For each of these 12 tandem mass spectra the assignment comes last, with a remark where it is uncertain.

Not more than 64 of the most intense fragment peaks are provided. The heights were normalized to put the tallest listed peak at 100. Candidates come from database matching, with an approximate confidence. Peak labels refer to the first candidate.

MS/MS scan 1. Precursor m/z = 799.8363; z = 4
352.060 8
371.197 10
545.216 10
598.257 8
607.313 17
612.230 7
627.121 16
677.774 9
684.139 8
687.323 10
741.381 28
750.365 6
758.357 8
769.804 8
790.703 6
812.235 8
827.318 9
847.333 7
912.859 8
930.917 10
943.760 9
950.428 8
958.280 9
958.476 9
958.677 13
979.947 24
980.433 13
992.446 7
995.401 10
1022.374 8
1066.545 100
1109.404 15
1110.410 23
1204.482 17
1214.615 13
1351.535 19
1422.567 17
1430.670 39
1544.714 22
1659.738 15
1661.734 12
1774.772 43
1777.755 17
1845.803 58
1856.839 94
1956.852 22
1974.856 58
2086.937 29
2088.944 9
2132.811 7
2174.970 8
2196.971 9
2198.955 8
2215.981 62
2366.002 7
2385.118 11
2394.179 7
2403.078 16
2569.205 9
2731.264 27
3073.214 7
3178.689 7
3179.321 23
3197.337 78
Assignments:
* 352.06 = b2
* 371.20 = y6 2+
* 607.31 = y10 2+
* 627.12 = b4
* 684.14 = b5
* 687.32 = y11 2+
* 741.38 = y6
* 812.24 = b6
* 1022.37 = b8
* 1066.55 = y9
* 1109.40 = b9
* 1204.48 = b10-H2O
* 1351.54 = b11
* 1422.57 = b12
* 1430.67 = y12
* 1544.71 = y13
* 1659.74 = y14
* 1774.77 = y15
* 1845.80 = y16
* 1956.85 = y17-H2O
* 1974.86 = y17
* 2174.97 = y19
* 2385.12 = y21
Best hit: C[+119.0041]EDC[+57.0215]GKPLSIEADDNGC[+57.0215]FPLDGHVLC[+57.0215]R
Probability: 0.85
PTMs: cysteinylation on C1, carbamidomethylation on C4, carbamidomethylation on C17 and carbamidomethylation on C26; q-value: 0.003; From protein: Zyxin (ZYX, Q15942); Order taken from the database: C1-E2, D3-C4, P7-L8, P19-D21, G22-R27

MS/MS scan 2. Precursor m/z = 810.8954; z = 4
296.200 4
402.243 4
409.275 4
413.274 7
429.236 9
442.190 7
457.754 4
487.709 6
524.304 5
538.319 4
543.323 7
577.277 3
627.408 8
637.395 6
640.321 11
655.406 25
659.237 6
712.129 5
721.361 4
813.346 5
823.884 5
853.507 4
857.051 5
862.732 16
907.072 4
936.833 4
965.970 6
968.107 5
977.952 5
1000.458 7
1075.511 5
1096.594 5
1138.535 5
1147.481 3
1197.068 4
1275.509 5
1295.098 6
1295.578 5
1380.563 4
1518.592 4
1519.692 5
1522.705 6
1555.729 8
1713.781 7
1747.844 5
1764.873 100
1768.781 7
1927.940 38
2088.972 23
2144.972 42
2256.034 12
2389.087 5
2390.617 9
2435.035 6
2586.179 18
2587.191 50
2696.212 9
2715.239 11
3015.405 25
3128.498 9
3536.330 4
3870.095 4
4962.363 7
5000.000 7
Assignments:
* 413.27 = int. LLSV
* 429.24 = int. LSVE
* 577.28 = int. PLN[+0.9840]NH
* 627.41 = a6
* 637.40 = b6-H2O
* 640.32 = y5
* 655.41 = b6
* 853.51 = b8
* 862.73 = y21 3+
* 1096.59 = b10
* 1747.84 = y14-NH3
* 1764.87 = y14
* 1927.94 = y15
* 2256.03 = y18-NH3
* 2586.18 = y21
* 2587.19 = y21 isotope
* 2715.24 = y22
Best hit: ILLSVEPTDQGC[+57.0215]YPLN[+0.9840]NHLFC[+57.0215]KPC[+57.0215]HVK
Probability: 0.45
Next best: ILLSVEPTDQGC[+57.0215]YPLNN[+0.9840]HLFC[+57.0215]KPC[+57.0215]HVK, 0.40
Too few site-determining ions to place the modification firmly.
From protein: Filamin-binding LIM protein 1 (FBLIM1, Q8WUP2)

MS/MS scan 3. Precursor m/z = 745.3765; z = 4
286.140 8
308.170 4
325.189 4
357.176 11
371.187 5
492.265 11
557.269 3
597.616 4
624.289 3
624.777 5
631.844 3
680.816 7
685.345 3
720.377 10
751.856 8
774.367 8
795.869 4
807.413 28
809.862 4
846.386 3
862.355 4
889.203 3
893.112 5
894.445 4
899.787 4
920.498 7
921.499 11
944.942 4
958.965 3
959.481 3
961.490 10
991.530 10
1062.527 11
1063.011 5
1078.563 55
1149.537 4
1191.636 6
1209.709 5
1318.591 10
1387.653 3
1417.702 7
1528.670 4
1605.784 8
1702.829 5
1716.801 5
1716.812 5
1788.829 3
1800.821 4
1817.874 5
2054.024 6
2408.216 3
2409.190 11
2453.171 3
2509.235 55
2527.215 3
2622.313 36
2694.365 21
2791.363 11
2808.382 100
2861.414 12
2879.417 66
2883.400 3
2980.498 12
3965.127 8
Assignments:
* 286.14 = b3
* 308.17 = int. VAH
* 357.18 = b4
* 492.27 = y4
* 631.84 = y12 2+
* 685.35 = b7
* 720.38 = y6
* 807.41 = y7
* 920.50 = y8
* 991.53 = y9
* 1062.53 = y20 2+
* 1078.56 = y10
* 1191.64 = y11
* 1702.83 = y16-NH3
* 1716.80 = b17
* 2408.22 = y23
* 2509.24 = y24
* 2622.31 = y25
* 2791.36 = y27-NH3
* 2808.38 = y27
* 2861.41 = y28-H2O
* 2879.42 = y28
Best hit: VADALTNAVAHVD[-18.0106]DMPNALSALSDLHAHK
Probability: 0.45
Next best: VADALTNAVAHVDD[-18.0106]MPNALSALSDLHAHK, 0.40
Too few site-determining ions to place the modification firmly.
From protein: Hemoglobin subunit alpha (HBA1, P69905)

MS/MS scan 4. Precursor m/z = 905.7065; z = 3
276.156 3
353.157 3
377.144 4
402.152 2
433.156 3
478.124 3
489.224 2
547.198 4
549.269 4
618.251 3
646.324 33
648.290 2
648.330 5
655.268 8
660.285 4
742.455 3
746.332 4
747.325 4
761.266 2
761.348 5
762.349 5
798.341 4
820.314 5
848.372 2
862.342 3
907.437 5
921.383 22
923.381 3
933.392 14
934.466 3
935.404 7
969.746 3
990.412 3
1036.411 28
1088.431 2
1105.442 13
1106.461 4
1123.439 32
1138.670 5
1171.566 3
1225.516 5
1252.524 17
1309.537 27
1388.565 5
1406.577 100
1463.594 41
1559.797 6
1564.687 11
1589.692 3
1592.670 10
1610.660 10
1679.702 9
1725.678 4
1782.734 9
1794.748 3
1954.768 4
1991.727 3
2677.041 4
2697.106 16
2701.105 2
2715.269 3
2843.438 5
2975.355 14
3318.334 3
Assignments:
* 276.16 = y2
* 377.14 = int. GDFG
* 433.16 = b3
* 478.12 = int. SDC[+57.0215]D
* 547.20 = b4
* 549.27 = y4
* 646.32 = y5
* 655.27 = y10 2+
* 761.35 = y6
* 820.31 = b6
* 921.38 = y7
* 933.39 = b7
* 990.41 = b8
* 1036.41 = y8
* 1088.43 = b9-NH3
* 1105.44 = b9
* 1123.44 = y9
* 1252.52 = b10
* 1309.54 = b11
* 1388.57 = b12-H2O
* 1406.58 = b12
* 1463.59 = y12
* 1592.67 = b13
* 1610.66 = y13
* 1679.70 = b14
* 1725.68 = y14
* 1782.73 = y15
* 1794.75 = b15
* 1954.77 = b16
Best hit: C[+119.0041]PINC[+57.0215]LLGDFGPWSDC[+57.0215]DPC[+57.0215]IEK
Probability: 0.85
PTMs: cysteinylation on C1, carbamidomethylation on C5, carbamidomethylation on C16 and carbamidomethylation on C19; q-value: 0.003; From protein: Complement component C6 (C6, P13671); Order taken from the database: C1-I3, C5-L6, C19-I20, E21-K22

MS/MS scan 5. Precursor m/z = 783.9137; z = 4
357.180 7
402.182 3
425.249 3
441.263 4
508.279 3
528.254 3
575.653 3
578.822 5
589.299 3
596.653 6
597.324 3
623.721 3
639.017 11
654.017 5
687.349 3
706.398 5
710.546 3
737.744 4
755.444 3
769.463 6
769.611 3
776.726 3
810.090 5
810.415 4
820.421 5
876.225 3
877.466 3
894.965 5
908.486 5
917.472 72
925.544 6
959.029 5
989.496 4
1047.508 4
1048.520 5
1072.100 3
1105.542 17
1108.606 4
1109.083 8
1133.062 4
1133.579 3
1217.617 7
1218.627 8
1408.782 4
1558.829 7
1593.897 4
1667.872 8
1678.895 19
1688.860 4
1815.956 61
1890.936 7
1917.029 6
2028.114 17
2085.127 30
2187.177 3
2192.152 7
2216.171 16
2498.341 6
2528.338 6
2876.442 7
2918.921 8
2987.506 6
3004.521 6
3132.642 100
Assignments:
* 589.30 = y5-NH3
* 639.02 = b18 3+
* 769.46 = b7
* 810.09 = b23 3+
* 820.42 = y7
* 877.47 = y16 2+
* 908.49 = b17 2+
* 917.47 = y8
* 925.54 = b9
* 989.50 = y18 2+
* 1048.52 = y9
* 1105.54 = y10
* 1108.61 = b21 2+
* 1133.06 = y21 2+
* 1218.63 = y11
* 1678.90 = b16
* 1815.96 = b17
* 1890.94 = y17
* 2028.11 = b19
* 2085.13 = b20
* 2216.17 = b21
* 2876.44 = y27
* 2987.51 = y28-NH3
* 3004.52 = y28
* 3132.64 = prec
Best hit: KKNN[+0.9840]VALVGVMSHELGHVLGMPDVPFNTK
Probability: 0.50
Next best: KKN[+0.9840]NVALVGVMSHELGHVLGMPDVPFNTK, 0.45
Too few site-determining ions to place the modification firmly.
From protein: ADAM DEC1 (ADAMDEC1, O15204)

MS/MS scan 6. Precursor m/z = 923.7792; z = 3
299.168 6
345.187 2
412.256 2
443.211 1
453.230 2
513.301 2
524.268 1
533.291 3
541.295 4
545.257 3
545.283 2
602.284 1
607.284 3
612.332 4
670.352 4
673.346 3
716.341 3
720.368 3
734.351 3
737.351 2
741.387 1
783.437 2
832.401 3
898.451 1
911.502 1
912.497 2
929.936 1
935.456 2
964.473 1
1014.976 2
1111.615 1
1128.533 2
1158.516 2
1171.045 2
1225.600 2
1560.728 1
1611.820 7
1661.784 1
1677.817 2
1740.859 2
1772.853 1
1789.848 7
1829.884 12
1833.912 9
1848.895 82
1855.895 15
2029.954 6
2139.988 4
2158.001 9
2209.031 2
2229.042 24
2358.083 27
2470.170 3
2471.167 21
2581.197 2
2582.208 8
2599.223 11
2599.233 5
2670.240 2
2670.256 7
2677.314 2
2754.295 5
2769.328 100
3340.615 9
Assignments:
* 299.17 = b3
* 412.26 = b4
* 513.30 = a5
* 524.27 = b5-NH3
* 533.29 = y5
* 541.30 = b5
* 612.33 = b6
* 670.35 = y6
* 741.39 = b7
* 783.44 = y7
* 911.50 = y8
* 929.94 = b16 2+
* 1014.98 = y17 2+
* 1111.62 = y10
* 1158.52 = b10
* 1171.05 = y20-NH3 2+
* 1611.82 = y14
* 1740.86 = y15
* 2139.99 = y18-H2O
* 2158.00 = y18
* 2229.04 = y19
* 2358.08 = y20
* 2471.17 = y21
* 2581.20 = y22-H2O
* 2582.21 = y22-NH3
* 2599.22 = y22
* 2670.26 = y23
* 2769.33 = prec
Best hit: VAQLEAQ[+0.9840]C[+57.0215]QEPC[+57.0215]KDTVQIHDITGK
Probability: 0.75
Next best: VAQLEAQC[+57.0215]Q[+0.9840]EPC[+57.0215]KDTVQIHDITGK, 0.25
Too few site-determining ions to place the modification firmly.
From protein: Fibrinogen gamma chain (FGG, P02679)

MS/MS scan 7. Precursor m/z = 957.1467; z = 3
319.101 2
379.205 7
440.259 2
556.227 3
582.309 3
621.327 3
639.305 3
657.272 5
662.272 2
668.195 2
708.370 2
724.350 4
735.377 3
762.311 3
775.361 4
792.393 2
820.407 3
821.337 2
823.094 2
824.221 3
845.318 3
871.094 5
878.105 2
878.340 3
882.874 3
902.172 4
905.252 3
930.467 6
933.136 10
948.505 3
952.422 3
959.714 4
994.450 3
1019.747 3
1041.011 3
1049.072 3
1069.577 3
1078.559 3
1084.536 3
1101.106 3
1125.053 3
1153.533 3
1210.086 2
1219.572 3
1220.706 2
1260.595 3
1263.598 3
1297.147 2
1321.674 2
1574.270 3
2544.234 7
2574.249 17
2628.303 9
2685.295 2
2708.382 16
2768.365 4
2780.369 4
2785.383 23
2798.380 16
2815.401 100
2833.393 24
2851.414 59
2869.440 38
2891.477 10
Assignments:
* 379.21 = b3
* 621.33 = b5
* 662.27 = y5
* 735.38 = b6
* 775.36 = y6
* 1078.56 = b9
* 1125.05 = y17 2+
* 2628.30 = y20
Best hit: LQHLENELTHDIITK[+162.0528]FLENEDR
Probability: 0.30

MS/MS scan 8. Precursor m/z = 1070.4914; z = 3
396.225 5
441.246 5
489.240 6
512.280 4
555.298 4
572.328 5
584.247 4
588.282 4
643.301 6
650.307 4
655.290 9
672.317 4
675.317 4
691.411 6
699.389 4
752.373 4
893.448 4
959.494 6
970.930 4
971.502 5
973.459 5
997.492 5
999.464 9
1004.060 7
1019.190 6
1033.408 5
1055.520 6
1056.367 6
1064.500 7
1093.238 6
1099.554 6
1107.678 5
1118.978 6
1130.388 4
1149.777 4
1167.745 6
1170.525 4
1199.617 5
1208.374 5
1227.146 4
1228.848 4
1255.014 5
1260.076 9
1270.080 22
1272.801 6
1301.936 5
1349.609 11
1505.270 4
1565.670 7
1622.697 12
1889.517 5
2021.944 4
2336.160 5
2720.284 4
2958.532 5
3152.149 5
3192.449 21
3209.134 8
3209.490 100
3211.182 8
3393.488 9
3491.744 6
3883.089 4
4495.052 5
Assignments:
* 489.24 = y4
* 512.28 = b6
* 655.29 = b7-NH3
* 672.32 = b7
* 675.32 = y6
* 999.46 = y28 3+
* 1064.50 = prec-H2O 3+
* 1349.61 = y25 2+
* 1565.67 = y14
* 1622.70 = y15
* 3209.49 = prec
Best hit: AAAANLC[+57.0215]PGDVILAIDGFGTESMTHADAQDR with a sodium ion in place of a proton (+21.982 Da) (unlocalised)
Probability: 0.40

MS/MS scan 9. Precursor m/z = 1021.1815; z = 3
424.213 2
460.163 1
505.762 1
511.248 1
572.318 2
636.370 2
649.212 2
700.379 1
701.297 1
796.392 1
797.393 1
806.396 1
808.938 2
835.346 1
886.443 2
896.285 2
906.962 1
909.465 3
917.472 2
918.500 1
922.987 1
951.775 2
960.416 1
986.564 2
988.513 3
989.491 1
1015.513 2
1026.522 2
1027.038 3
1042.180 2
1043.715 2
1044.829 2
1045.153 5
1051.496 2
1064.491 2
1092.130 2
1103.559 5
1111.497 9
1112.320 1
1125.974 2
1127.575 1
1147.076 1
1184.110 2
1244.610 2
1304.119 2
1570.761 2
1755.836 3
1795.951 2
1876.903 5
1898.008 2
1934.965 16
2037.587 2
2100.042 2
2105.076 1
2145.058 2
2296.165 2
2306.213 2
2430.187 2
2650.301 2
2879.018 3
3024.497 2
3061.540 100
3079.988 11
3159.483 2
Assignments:
* 909.47 = y17 2+
* 917.47 = y8
* 988.51 = y9
* 1015.51 = prec-NH3 3+
* 1103.56 = y21 2+
* 1147.08 = y22 2+
* 1244.61 = b13
* 2105.08 = y20
* 2145.06 = b22
* 2430.19 = b25
* 3061.54 = prec
Best hit: TPVLSAEASTGETPNLGEVVVAEVGWDALK with a sodium ion in place of a proton (+21.982 Da) (unlocalised)
Probability: 0.40

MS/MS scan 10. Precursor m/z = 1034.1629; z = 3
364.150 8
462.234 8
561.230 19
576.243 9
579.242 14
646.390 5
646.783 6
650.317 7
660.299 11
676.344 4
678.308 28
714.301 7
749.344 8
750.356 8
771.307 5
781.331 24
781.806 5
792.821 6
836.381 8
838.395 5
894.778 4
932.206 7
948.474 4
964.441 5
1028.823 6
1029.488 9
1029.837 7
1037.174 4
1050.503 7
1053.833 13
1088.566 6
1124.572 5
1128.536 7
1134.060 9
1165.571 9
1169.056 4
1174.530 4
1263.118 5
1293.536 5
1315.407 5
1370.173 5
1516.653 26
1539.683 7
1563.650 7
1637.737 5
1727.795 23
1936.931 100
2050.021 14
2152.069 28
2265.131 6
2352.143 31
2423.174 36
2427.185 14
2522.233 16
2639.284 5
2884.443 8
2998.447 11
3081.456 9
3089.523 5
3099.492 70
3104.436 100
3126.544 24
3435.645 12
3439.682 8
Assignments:
* 364.15 = b3
* 462.23 = int. FSQV
* 561.23 = b5-H2O
* 576.24 = y5
* 579.24 = b5
* 646.39 = int. PLPLPQ
* 650.32 = a6
* 660.30 = b6-H2O
* 678.31 = b6
* 749.34 = b7
* 836.38 = b8
* 1263.12 = b23 2+
* 1516.65 = y13
* 1936.93 = y17
* 2050.02 = y18
* 2265.13 = y20
* 2352.14 = y21
* 2423.17 = y22
* 2522.23 = y23
* 2884.44 = y26
Best hit: SEFSQVASNTIPLPLPQPNTC[+57.0215]KDN[+0.9840]GPC[+57.0215]K
Probability: 0.85
PTMs: carbamidomethylation on C21, deamidation on N24 and carbamidomethylation on C27; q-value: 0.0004; From protein: Fibulin-2 (FBLN2, P98095); Order taken from the database: S1-E2, S4-Q5, N9-T10, P12-L15, P16-D23, N24-K28

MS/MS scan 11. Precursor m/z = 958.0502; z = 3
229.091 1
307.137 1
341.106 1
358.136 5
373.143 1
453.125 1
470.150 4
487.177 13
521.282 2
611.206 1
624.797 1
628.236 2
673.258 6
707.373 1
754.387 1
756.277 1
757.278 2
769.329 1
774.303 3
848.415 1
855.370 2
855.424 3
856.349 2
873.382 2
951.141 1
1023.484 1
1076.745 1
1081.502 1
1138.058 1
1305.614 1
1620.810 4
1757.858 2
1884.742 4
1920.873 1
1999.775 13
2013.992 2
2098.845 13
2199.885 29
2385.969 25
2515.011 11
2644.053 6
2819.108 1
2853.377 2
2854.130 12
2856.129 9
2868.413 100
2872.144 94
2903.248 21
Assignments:
* 229.09 = b2
* 341.11 = b3-NH3
* 358.14 = b3
* 470.15 = b4-NH3
* 487.18 = b4
* 521.28 = y4
* 673.26 = b5
* 707.37 = y6
* 757.28 = b6-NH3
* 774.30 = b6
* 855.37 = b7-H2O
* 856.35 = b7-NH3
* 873.38 = b7
* 1884.74 = y15
* 1999.78 = y16
* 2098.85 = y17
* 2199.89 = y18
* 2385.97 = y19
* 2515.01 = y20
* 2644.05 = y21
* 2872.14 = prec
Best hit: NNEEWTVDSC[+57.0215]TEC[+57.0215]HC[+57.0215]QN[+0.9840]SVTIC[+57.0215]K
Probability: 0.60
Next best: NNEEWTVDSC[+57.0215]TEC[+57.0215]HC[+57.0215]Q[+0.9840]NSVTIC[+57.0215]K, 0.20
Too few site-determining ions to place the modification firmly.
From protein: Thrombospondin-1 (THBS1, P07996)

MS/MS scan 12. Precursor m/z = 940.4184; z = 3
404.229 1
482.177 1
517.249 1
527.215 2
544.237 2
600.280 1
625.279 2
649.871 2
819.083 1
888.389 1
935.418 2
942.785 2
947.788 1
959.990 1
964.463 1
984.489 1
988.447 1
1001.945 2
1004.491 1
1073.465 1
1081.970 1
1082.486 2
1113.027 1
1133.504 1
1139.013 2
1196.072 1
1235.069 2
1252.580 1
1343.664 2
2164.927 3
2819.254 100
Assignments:
* 404.23 = y3
* 527.22 = b6-NH3
* 544.24 = b6
* 888.39 = b9
* 1001.95 = y17 2+
* 1073.47 = y18-NH3 2+
* 1081.97 = y18 2+
* 2819.25 = prec
Best hit: SN[+0.9840]GGNLLC[+57.0215]AVDESNDHMLSVWDWAK
Probability: 0.45
Next best: SNGGN[+0.9840]LLC[+57.0215]AVDESNDHMLSVWDWAK, 0.10
Too few site-determining ions to place the modification firmly.

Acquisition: Sample origin: Homo sapiens. The proteins had been digested by trypsin. Mass spectrometer: timsTOF Pro. Note that fragments of known charge are reported as if singly charged.